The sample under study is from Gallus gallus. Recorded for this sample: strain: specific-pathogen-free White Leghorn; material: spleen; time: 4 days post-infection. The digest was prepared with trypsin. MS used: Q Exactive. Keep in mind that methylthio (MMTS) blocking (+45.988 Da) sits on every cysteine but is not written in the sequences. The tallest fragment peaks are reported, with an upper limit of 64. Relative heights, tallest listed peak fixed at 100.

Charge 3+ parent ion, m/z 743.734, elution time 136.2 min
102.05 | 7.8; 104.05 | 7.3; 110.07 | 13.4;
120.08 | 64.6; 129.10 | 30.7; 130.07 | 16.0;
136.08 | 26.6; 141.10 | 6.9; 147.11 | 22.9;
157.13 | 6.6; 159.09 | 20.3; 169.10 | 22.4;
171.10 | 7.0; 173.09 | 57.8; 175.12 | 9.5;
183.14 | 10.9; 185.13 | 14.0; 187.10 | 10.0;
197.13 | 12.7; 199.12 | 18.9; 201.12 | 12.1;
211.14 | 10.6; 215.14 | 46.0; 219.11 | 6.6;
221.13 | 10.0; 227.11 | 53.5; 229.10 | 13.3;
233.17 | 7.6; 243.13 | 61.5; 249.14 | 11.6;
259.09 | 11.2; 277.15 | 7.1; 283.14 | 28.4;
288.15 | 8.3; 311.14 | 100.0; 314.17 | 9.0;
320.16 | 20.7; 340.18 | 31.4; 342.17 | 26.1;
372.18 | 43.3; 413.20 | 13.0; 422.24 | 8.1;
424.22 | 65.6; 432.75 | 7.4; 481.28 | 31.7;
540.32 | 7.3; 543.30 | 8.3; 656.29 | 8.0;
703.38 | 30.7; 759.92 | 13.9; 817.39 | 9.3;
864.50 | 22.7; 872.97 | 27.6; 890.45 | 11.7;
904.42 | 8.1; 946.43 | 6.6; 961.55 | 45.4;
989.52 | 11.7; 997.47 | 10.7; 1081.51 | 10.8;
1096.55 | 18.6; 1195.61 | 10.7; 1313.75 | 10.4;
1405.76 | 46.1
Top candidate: IEEIPELPLVVEDKVESYK
P(correct): 99%
Molecular formula: C102H165N21O34
Theoretical neutral mass: 2228.1828 Da
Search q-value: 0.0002
Residues the ladder does not order: I1-E2, P5-E6, P8-L9, E12-Y18
Assignments:
imm(E): 102.05
imm(Y): 136.08
y1: 147.11
a2: 215.14
b2: 243.13
b3: 372.18
y12^2+: 703.38
y13^2+: 759.92
y15^2+: 872.97
y8: 997.47
y9: 1096.55
y10: 1195.61
y12: 1405.76